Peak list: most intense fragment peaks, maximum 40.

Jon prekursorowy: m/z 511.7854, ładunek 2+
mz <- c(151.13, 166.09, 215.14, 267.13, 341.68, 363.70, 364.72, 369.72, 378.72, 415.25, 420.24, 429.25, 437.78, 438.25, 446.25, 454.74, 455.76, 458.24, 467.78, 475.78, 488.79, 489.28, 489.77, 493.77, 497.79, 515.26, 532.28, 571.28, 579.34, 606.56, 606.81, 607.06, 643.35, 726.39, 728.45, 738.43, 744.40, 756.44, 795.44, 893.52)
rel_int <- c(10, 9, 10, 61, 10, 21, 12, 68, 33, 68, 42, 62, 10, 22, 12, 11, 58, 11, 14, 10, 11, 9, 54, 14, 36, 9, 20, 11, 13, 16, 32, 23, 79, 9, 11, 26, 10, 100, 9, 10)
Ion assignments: 166.09 y_1 +F, 267.13 y_2 +T, 515.26 b_4, 643.35 b_5 +K, 756.44 b_6 +L, 378.72 b_6++, 429.25 b_7++ +T, 738.43 b_6-H2O, 369.72 b_6-H2O++, 420.24 b_7-H2O++, 215.14 int LT
Peptide: TQREKLTF
ID confidence: 0.30
Other possibilities: REATGKITF - 0.20; ETQRKLTF - 0.20; another sequence or form - 0.30
The evidence is split between these peptides.

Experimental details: The analysed material came from Homo sapiens. Recorded for this sample: material: CD34-enriched hematopoietic progenitor cells from mobilized blood; clinical group: benign (no hematological malignancy); extract: HLA class I peptides (W6/32 immunoaffinity); method: nano-LC-MS/MS, Orbitrap Fusion Lumos, CID, positive. Digestion enzyme: none used. Peptide fragmentation: CID.